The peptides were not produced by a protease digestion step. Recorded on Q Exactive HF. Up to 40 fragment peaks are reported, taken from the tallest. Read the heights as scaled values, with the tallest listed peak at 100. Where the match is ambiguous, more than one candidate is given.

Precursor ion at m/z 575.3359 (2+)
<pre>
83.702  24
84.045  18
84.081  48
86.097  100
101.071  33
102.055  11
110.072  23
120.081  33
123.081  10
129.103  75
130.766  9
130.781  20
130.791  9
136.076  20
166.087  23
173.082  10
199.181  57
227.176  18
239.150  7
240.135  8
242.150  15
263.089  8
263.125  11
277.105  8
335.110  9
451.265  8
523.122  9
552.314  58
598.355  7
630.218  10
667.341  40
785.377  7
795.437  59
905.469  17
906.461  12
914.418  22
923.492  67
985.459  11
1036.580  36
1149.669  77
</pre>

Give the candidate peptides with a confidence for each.
ILQKDTRLY, 0.99

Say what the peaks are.
  84.05 imm Q-17
  84.08 imm K-17
  86.10 imm L/I
  101.07 imm Q
  136.08 imm Y
  199.18 a2
  227.18 b2
  242.15 LQ internal
  451.27 y3
  552.31 y4
  598.36 b5
  667.34 y5
  795.44 y6
  906.46 y7-17
  923.49 y7
  1036.58 y8
  1149.67 precursor

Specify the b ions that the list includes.
b2 and b5.

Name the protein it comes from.
Eukaryotic translation initiation factor 2 subunit 2 (EIF2S2, P20042), residues 290 to 298.